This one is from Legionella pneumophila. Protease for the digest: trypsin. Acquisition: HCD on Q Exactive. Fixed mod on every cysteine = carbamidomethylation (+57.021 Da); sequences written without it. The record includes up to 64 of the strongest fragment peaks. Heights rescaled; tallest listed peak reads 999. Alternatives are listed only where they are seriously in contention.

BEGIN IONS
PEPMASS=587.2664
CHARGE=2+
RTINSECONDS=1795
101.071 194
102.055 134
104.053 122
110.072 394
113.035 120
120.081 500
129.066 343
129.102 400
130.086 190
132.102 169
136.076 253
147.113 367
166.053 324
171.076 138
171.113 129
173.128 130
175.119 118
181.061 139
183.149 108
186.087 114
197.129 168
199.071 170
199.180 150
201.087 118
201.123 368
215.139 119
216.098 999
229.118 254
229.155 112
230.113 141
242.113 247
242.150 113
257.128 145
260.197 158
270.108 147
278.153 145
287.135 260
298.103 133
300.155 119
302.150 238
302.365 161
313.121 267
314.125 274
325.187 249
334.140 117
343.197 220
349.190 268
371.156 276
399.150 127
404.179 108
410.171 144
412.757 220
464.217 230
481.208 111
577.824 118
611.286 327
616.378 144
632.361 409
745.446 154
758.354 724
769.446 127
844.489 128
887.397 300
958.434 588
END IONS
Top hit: TNAEFFDAMK
ID confidence: 99%
Modifications: none
Molecular formula: C52H76N12O17S
Calculated mass: 1172.5172 Da
Intensity explained: 44%
Cleavages seen: 8 of 9
Protein: Transcription termination factor Rho (rho, A0A0C9P9X4)
Protein positions: 408-417
Observed mass: 1172.518 Da
Fragment annotation: Imm-E (102.055), Imm-M (104.053), Imm-F (120.081), y1-H2O (129.102), y1-NH3 (130.086), y1 (147.113), b2-NH3 (199.071), b2 (216.098), b3-NH3 (270.108), y2 (278.153), b3 (287.135), FDA internal (334.140), y3 (349.190), b4-NH3 (399.150), FFD internal (410.171), y4 (464.217), FFDA internal (481.208), y5 (611.286), y6 (758.354), y7 (887.397), y8 (958.434)